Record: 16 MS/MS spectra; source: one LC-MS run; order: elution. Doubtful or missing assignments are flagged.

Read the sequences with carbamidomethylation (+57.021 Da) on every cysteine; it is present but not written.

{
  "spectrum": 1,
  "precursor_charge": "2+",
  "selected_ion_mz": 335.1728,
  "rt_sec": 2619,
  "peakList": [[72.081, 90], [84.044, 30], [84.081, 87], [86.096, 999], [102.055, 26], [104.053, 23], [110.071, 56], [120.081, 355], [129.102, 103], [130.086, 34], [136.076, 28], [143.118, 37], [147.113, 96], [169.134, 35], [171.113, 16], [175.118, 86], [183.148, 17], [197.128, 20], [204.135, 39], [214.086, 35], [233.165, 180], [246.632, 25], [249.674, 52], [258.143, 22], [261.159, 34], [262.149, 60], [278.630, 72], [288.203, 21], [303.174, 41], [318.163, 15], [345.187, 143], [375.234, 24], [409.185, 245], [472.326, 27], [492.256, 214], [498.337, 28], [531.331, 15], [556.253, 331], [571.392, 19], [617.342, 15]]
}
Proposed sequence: unknown

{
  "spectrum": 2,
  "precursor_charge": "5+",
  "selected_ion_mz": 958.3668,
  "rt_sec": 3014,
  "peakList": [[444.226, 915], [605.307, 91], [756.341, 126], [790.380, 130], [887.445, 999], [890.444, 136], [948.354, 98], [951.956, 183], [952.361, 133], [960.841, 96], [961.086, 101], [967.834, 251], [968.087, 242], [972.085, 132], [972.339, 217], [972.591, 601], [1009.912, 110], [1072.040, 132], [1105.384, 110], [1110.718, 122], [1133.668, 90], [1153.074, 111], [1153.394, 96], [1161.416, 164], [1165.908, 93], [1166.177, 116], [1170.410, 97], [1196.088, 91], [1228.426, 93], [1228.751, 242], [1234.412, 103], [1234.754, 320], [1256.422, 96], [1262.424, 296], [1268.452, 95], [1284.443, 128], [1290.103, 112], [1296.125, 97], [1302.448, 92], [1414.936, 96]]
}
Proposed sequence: unassigned

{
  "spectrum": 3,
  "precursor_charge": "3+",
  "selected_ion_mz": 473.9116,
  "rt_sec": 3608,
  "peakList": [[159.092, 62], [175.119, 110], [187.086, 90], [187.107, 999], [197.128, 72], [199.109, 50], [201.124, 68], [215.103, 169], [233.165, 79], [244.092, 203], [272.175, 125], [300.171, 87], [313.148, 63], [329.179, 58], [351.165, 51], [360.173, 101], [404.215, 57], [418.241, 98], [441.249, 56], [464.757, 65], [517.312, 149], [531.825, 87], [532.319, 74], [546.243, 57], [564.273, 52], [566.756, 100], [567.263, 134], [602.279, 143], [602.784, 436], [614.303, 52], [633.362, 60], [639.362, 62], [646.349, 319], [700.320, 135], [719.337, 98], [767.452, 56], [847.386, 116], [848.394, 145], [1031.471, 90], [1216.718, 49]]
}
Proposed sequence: QDFAKEEIQRR
Estimated probability: 0.25
Other contenders: -
Labelled peaks:
- 175.119: y1
- 646.349: y10²⁺
- 244.092: b2
- 719.337: b6
- 360.173: b6²⁺
- 848.394: b7
- 351.165: b6-H2O²⁺
- 614.303: b10-H2O²⁺

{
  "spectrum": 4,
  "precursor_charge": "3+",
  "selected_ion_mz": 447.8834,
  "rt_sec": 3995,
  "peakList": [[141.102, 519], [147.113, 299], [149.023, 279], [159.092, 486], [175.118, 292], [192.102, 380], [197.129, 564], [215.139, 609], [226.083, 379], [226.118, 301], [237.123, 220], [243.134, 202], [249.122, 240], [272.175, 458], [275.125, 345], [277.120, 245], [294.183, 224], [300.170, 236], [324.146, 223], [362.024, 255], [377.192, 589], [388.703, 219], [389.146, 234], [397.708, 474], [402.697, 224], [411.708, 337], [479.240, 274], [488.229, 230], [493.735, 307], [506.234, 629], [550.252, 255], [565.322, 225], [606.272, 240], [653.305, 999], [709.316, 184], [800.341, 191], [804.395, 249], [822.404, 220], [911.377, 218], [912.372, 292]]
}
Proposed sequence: none found

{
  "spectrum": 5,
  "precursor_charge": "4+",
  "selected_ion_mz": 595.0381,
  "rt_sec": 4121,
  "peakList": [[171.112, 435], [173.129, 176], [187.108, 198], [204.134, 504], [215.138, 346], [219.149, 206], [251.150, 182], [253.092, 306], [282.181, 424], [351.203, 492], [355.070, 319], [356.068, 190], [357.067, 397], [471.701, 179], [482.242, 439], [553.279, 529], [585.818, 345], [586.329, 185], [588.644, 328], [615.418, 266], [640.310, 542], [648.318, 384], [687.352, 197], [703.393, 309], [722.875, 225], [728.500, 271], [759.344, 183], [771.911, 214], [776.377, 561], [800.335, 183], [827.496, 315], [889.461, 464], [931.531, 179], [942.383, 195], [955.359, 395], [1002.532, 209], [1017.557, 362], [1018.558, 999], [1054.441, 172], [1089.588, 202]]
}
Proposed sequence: none found

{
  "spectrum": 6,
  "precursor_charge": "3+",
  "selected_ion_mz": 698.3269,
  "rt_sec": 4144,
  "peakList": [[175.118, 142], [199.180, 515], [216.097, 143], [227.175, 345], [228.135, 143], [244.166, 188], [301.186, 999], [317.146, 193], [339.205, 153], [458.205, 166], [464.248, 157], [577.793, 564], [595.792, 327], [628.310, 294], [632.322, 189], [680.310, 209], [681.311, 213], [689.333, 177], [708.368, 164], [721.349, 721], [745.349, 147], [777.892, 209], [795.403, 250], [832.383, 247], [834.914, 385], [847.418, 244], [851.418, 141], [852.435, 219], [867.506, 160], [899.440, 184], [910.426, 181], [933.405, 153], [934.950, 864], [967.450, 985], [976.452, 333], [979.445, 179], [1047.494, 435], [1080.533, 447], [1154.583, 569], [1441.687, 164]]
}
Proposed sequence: EKEDVMNSLAESQNELEK
Estimated probability: 0.90
Other contenders: -
Modifications: none
Labelled peaks:
- 632.322: y5
- 847.418: y7
- 976.452: y8
- 1047.494: y9
- 933.405: b8
- 458.205: b8-H2O²⁺
Another precursor seems to contribute: TSQLGDSPFYPGK/2 at m/z 698.84, with y3 301.186, b3 317.146, y4 464.248, y6 708.368, y7 795.403, y8 910.426, y9 967.450, y10 1080.533

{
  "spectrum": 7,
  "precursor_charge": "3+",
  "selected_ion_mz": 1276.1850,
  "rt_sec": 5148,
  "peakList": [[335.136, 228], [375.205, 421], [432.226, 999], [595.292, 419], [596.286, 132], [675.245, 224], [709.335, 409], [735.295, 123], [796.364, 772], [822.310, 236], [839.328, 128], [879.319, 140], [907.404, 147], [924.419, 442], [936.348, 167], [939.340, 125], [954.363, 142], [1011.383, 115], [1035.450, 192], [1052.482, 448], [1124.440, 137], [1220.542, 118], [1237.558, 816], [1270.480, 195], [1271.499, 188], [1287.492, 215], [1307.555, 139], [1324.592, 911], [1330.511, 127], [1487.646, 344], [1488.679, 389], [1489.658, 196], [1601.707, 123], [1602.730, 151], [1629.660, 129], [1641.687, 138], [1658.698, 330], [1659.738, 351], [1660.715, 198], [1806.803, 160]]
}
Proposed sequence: no peptide assigned

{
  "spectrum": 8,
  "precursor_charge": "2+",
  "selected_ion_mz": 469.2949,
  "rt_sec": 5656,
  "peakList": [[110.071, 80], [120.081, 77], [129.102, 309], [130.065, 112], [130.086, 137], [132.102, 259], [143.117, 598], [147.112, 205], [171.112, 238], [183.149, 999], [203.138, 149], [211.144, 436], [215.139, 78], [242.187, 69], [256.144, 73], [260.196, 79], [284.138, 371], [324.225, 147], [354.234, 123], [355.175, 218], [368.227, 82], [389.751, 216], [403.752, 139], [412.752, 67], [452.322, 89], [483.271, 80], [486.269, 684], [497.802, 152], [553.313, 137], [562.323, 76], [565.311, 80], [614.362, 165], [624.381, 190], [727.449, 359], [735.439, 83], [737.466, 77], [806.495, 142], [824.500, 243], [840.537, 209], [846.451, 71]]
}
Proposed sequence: LSLQHVIK
Estimated probability: 0.90
Other contenders: -
Modifications: none
Labelled peaks:
- 147.112: y1
- 260.196: y2
- 624.381: y5
- 737.466: y6
- 824.500: y7
- 412.752: y7²⁺
- 129.102: y1-H2O
- 130.086: y1-NH3
- 242.187: y2-H2O
- 110.071: imm(H)

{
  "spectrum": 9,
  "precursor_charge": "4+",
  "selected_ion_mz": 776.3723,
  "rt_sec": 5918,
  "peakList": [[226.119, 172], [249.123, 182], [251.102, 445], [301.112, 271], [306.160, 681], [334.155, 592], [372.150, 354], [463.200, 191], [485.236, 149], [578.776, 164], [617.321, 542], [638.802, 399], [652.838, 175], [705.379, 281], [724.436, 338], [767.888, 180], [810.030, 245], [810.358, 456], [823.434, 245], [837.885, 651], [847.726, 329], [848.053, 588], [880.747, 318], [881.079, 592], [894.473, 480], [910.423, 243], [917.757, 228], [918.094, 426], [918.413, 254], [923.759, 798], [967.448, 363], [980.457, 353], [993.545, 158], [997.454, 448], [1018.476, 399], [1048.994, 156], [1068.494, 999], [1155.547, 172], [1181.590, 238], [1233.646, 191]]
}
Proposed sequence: no reliable match

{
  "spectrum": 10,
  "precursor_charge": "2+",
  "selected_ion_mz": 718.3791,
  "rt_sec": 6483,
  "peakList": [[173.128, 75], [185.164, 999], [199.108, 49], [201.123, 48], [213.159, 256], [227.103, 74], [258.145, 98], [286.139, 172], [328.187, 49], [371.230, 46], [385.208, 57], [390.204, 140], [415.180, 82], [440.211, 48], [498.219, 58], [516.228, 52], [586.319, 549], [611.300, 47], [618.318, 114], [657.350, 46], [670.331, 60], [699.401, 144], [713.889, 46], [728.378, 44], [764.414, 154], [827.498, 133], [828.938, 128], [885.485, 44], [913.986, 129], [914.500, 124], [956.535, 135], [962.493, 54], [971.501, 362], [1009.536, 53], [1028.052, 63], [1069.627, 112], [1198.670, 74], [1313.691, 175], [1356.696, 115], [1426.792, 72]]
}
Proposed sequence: SLPEYLENMVIK
Estimated probability: 0.30
Other contenders: -
Labelled peaks:
- 1009.536: y8
- 618.318: y10²⁺
- 201.123: b2
- 173.128: a2
Another precursor seems to contribute: VIDGLETLDELEKLPVNEK/3 at m/z 718.72, with b2 213.159, b3 328.187, b4 385.208, y5 586.319, y6 699.401, b7 728.378, y7 827.498, y8 956.535, y9 1069.627, y10 1198.670, y11 1313.691

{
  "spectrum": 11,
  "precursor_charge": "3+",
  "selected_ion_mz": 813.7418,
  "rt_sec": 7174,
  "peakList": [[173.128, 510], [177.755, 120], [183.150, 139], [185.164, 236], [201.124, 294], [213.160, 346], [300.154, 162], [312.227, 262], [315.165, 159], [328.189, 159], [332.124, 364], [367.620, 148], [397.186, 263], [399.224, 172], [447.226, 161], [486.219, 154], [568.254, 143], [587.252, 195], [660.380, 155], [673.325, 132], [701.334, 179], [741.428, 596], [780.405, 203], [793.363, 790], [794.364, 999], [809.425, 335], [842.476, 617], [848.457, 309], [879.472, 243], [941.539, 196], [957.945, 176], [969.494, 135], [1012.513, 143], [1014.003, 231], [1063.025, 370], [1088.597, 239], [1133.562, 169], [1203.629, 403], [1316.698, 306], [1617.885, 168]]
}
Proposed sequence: no peptide assigned
Seems to contain ions of: VLVLDFVTPTPLGTR/2 at m/z 814.47, with b2 213.160, b3 312.227, y7 741.428, y8 842.476, y9 941.539, y11 1203.629

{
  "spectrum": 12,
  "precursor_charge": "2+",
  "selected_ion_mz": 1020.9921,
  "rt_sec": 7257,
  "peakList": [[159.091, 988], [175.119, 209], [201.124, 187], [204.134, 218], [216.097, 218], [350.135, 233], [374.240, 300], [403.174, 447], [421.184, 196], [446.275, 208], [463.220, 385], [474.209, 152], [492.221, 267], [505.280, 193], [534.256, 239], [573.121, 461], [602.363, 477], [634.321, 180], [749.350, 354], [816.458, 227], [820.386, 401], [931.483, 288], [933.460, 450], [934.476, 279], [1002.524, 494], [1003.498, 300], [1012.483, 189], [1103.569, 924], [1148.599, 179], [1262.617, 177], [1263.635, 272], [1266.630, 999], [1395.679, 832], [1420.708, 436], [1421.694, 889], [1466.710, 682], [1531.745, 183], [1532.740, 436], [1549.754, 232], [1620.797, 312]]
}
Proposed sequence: unidentified
Seems to contain ions of: FSWAQGTDTILADEMGLGK/2 at m/z 1020.48, with y2 204.134, y4 374.240, b3 421.184, b4 492.221, y5 505.280, y6 634.321, y7 749.350, y8 820.386

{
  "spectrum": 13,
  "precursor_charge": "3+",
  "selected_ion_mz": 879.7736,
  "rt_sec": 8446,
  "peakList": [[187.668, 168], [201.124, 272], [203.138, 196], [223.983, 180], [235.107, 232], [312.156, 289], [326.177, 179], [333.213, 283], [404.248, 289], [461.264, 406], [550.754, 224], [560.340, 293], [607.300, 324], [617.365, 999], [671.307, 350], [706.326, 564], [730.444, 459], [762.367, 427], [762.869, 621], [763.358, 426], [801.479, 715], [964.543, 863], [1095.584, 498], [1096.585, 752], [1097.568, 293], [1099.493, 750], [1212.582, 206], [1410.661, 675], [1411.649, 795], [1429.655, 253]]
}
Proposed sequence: unidentified

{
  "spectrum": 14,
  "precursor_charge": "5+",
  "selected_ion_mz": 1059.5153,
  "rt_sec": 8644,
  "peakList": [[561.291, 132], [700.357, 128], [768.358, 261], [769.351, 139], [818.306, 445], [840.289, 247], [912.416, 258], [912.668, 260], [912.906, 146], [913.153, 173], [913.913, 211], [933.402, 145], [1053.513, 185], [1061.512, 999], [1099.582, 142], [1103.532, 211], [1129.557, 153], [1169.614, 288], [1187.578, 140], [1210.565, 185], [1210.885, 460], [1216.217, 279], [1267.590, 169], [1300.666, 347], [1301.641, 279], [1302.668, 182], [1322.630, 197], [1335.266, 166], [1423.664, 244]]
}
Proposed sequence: unassigned

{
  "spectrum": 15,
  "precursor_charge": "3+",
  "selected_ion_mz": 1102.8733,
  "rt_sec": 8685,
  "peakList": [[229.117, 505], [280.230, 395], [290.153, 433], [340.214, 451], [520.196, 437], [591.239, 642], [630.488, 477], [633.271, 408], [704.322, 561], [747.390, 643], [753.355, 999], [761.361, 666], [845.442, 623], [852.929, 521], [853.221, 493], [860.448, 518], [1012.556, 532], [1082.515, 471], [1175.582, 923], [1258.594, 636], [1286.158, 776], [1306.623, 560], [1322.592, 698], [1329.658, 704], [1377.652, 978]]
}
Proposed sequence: unidentified

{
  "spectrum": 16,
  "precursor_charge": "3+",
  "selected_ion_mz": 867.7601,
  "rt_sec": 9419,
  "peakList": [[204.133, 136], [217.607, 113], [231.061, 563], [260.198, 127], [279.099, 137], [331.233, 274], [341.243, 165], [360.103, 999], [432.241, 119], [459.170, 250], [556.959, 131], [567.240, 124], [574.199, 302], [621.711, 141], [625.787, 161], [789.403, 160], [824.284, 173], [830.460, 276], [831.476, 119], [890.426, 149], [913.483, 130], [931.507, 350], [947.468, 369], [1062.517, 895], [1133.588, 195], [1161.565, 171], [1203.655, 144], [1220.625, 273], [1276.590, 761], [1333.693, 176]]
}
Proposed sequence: unidentified

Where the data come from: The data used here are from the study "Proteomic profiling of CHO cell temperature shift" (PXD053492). The sample under study is from Cricetulus griseus. The digestion used trypsin. Instrument used: Orbitrap Eclipse. Fragmentation used: HCD.